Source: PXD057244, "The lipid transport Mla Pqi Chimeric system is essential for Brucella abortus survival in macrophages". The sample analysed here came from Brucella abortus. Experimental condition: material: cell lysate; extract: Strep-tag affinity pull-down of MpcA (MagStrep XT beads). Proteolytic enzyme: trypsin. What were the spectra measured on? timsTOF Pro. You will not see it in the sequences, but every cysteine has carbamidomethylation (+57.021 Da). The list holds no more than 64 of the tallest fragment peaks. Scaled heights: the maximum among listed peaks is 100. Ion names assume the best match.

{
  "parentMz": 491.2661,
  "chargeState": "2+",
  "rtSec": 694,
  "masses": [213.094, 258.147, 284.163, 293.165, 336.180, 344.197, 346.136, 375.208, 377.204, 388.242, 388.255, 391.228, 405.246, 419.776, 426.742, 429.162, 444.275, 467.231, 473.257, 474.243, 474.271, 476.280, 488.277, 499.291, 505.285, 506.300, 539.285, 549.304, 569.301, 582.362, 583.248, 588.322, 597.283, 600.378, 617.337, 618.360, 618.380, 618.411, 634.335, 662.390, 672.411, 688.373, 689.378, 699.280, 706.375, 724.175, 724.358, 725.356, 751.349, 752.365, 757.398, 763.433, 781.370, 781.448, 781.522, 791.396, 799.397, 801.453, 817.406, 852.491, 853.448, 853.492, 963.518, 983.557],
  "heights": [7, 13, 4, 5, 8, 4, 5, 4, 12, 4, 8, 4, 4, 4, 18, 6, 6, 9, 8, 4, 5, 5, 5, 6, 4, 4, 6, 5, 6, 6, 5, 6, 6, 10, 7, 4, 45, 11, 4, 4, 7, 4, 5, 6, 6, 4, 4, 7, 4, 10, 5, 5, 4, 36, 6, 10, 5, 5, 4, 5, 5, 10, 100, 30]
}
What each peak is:
- 618.380: y5
- 781.448: y6
- 426.742: y7^2+
- 258.147: y2-H2O
- 377.204: y3
- 600.378: y5-H2O
- 473.257: y4-NH3
- 706.375: b6
- 763.433: y6-H2O
- 346.136: b3-H2O
- 852.491: y7
- 474.243: b4-H2O
- 817.406: b7-H2O
- 688.373: b6-H2O
- 506.300: int. YKIT
- 391.228: y6^2+
ID: EAYKITEK (secure)
Precursor error: -0.2 ppm | Intensity explained: 32% | Cleavages seen: 5 of 7 | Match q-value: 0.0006 | Protein match: Polyribonucleotide nucleotidyltransferase (pnp, Q57A96) | Protein positions: 255-262 | Precursor neutral mass: 980.518 Da